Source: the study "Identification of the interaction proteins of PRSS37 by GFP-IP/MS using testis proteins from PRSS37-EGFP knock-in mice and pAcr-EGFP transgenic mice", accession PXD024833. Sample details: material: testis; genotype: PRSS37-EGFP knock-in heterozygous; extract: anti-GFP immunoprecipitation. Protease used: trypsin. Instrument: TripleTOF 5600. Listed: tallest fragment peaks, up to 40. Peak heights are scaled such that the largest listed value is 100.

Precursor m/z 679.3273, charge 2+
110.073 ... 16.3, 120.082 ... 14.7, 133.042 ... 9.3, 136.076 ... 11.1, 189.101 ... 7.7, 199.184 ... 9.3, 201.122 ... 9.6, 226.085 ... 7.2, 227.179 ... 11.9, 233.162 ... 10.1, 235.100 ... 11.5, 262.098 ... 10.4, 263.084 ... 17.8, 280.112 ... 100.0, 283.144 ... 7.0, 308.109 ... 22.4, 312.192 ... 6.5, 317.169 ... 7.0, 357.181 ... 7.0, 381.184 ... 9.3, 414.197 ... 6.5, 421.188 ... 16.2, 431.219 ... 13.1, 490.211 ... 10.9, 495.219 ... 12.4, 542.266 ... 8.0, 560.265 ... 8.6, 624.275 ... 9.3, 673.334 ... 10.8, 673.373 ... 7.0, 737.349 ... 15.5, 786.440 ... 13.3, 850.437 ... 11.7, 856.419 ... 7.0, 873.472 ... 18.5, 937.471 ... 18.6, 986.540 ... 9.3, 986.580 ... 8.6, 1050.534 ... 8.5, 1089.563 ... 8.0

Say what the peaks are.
[(381.18, "y3 +M(ox)SK"), (495.22, "y4 +N"), (624.28, "y5 +E"), (737.35, "y6 +L"), (850.44, "y7 +L"), (937.47, "y8 +S"), (1050.53, "y9 +L"), (308.11, "b2 +C(cam)F"), (421.19, "b3 +L"), (786.44, "y7-CH4SO"), (873.47, "y8-CH4SO"), (490.21, "b4-H2O"), (133.04, "a1"), (280.11, "a2"), (201.12, "internal LS"), (357.18, "internal LEN"), (120.08, "F immonium")]

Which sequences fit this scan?
1) C(cam)FLSLLENM(ox)SK 0.99

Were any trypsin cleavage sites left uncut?
None present.

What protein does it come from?
Intraflagellar transport protein 70B (Ift70b, Q9CY00), residues 588 to 598 (not unique: other genes encoding it, 2).

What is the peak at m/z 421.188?
m/z 421.188 represents b3, namely the first 3 residues (CFL), charge 1+.

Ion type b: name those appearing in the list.
b2 and b3.